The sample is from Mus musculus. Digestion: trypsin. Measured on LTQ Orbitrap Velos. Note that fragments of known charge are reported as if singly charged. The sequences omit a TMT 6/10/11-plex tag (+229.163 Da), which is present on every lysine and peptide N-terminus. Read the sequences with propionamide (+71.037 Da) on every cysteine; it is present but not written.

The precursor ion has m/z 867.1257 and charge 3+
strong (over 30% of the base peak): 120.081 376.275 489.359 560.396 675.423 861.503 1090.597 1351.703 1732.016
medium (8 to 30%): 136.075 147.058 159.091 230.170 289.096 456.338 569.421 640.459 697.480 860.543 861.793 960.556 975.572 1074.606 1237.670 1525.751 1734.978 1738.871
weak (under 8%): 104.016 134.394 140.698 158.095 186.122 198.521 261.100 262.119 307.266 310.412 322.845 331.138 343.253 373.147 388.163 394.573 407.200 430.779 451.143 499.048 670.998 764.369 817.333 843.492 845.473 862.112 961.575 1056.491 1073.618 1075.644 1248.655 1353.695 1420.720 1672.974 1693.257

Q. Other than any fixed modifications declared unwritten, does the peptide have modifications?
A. No modification to report.

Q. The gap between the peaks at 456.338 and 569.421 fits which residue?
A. The separation is 113.083, consistent with leucine or isoleucine (L/I) at residue mass 113.084.

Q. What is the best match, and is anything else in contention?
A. LLLAGYDDFNCNVWDALK (confidence 0.99)

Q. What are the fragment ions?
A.
* 120.08 = imm(F)
* 136.08 = imm(Y)
* 159.09 = imm(W)
* 230.17 = intact tag
* 261.10 = int NC-CO
* 262.12 = int FN
* 289.10 = int NC
* 343.25 = b1
* 373.15 = int WDA
* 376.28 = y1
* 388.16 = int CNV
* 451.14 = int GYDD
* 456.34 = b2
* 489.36 = y2
* 560.40 = y3
* 569.42 = b3
* 640.46 = b4
* 675.42 = y4
* 697.48 = b5
* 843.49 = y5-H2O
* 860.54 = b6
* 861.50 = y5
* 975.57 = b7
* 1074.61 = y7
* 1090.60 = b8
* 1237.67 = b9
* 1248.66 = y8
* 1351.70 = b10
* 1525.75 = b11
* 1738.87 = b13